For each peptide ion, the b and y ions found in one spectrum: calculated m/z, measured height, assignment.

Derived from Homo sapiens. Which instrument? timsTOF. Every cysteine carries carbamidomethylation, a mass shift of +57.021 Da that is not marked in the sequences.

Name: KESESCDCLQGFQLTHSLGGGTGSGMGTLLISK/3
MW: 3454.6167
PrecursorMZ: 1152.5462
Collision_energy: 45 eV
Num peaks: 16
474.219 43 b4
555.216 88 b9 2+
573.397 97 y5
721.282 62 b6
731.466 100 y7
836.309 26 b7
887.462 53 y19 2+
960.914 69 b16 2+
1006.560 51 y10
1089.483 36 b19 2+
1109.424 22 b9
1164.629 64 y12
1225.539 78 b23 2+
1278.672 49 y14
1335.694 93 y15
1368.178 54 y27 2+

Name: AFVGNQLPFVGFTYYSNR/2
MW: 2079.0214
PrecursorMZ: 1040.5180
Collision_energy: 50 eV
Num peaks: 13
375.203 85 b4
489.246 12 b5
539.257 55 y4
617.304 51 b6
702.321 74 y5
730.388 99 b7
803.368 58 y6
950.437 42 y7
1007.458 100 y8
1106.526 45 y9
1253.595 33 y10
1350.648 54 y11
1463.732 12 y12

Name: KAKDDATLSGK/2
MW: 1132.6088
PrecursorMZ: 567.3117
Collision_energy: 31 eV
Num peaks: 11
291.166 100 y3
328.234 65 b3
404.250 74 y4
558.288 79 b5
576.335 44 y6
730.373 39 b7
806.389 68 y8
843.457 54 b8
930.489 52 b9
934.484 27 y9
1005.521 40 y10

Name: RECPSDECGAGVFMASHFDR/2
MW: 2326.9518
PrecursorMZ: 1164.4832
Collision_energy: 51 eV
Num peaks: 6
630.266 69 b5
661.305 87 y5
732.342 63 y6
745.293 49 b6
874.336 100 b7
1166.541 73 y10

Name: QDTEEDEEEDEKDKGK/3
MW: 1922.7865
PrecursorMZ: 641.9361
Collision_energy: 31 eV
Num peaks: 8
539.257 96 y9 2+
603.778 55 y10 2+
725.813 11 y12 2+
790.334 91 y13 2+
819.421 47 y7
889.348 82 b15 2+
898.371 70 y15 2+
948.463 100 y8

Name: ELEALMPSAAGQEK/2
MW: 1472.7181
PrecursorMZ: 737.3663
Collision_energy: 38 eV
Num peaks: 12
372.177 20 b3
443.214 77 b4
461.235 43 y4
556.298 52 b5
603.310 37 y6
687.338 23 b6
690.342 100 y7
787.394 64 y8
918.435 39 y9
1013.497 49 b10
1031.519 35 y10
1102.556 6 y11